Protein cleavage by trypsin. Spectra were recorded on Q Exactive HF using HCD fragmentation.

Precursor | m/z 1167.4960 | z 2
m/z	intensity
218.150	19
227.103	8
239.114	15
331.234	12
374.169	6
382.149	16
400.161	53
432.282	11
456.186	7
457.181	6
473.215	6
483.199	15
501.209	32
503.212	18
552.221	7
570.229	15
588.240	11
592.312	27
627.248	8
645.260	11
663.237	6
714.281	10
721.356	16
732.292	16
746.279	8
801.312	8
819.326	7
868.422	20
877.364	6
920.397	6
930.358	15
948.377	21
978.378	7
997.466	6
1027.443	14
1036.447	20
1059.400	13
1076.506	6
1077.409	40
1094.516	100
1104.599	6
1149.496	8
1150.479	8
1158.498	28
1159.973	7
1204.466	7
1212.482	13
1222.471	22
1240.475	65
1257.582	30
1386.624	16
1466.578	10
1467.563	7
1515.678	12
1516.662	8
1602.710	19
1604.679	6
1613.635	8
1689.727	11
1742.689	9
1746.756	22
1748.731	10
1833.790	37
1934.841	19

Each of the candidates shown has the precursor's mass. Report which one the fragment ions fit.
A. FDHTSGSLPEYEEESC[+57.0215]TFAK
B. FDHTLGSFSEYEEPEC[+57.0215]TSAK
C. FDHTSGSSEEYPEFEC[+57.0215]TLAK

Option: C; peptide: FDHTSGSSEEYPEFEC[+57.0215]TLAK. Matched b and y fragment ions: 12 for A, 6 for B and 29 for C.

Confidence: firm, 99%
Labelled peaks: y2 218.150, int(PE) 227.103, int(HT) 239.114, y3 331.234, int(PEF) 374.169, b3-H2O 382.149, b3 400.161, y4 432.282, a4 473.215, b4-H2O 483.199, b4 501.209, int(PEFE) 503.212, b5-H2O 570.229, b5 588.240, y5 592.312, b6-H2O 627.248, b6 645.260, b7-H2O 714.281, y6 721.356, b7 732.292, b8-H2O 801.312, b8 819.326, y7 868.422, b9-H2O 930.358, b9 948.377, y8 997.466, y18-H2O++ 1027.443, y18++ 1036.447, b10-H2O 1059.400, y9-H2O 1076.506, b10 1077.409, y9 1094.516, prec-H2O++ 1158.498, a11 1212.482, b11-H2O 1222.471, b11 1240.475, y10 1257.582, y11 1386.624, b13 1466.578, y12 1515.678, y13 1602.710, b14 1613.635, y14 1689.727, b15 1742.689, y15 1746.756, y16 1833.790, y17 1934.841